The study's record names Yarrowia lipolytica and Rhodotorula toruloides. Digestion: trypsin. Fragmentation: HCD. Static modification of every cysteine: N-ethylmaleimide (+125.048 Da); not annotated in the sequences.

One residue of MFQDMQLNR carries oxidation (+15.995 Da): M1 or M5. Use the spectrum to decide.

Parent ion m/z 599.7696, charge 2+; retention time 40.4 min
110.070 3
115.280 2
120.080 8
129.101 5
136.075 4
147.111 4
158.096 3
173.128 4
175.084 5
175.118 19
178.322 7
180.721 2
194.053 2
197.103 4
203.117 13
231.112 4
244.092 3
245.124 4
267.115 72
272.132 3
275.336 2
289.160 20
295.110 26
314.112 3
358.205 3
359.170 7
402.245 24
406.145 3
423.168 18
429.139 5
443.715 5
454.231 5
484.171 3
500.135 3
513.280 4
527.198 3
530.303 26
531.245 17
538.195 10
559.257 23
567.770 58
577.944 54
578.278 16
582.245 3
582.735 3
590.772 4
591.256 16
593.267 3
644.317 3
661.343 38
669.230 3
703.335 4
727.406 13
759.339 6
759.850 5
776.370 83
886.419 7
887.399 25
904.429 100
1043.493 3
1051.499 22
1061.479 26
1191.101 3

The ions y5 at 661.343, y6 at 776.370 and y7 at 904.429 fit M1 and not M5. M1 bears the modification, and the peptide is M[Oxidation]FQDMQLNR.

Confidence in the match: 99%
Peaks accounted for: 904.429 (y7), 776.370 (y6), 267.115 (a2), 567.770 (p-CH4SO++), 661.343 (y5), 530.303 (y4), 295.110 (b2), 887.399 (y7-NH3), 402.245 (y3), 1051.499 (y8), 289.160 (y2), 175.118 (y1), 423.168 (b3), 591.256 (p-NH3++), 538.195 (b4), 120.080 (imm F), 359.170 (b3-CH4SO), 886.419 (y7-H2O), 759.339 (y6-NH3), 443.715 (y7-H2O++), 231.112 (b2-CH4SO), 513.280 (y4-NH3), 244.092 (QD internal), 644.317 (y5-NH3), 669.230 (b5), 272.132 (y2-NH3), 406.145 (b3-NH3)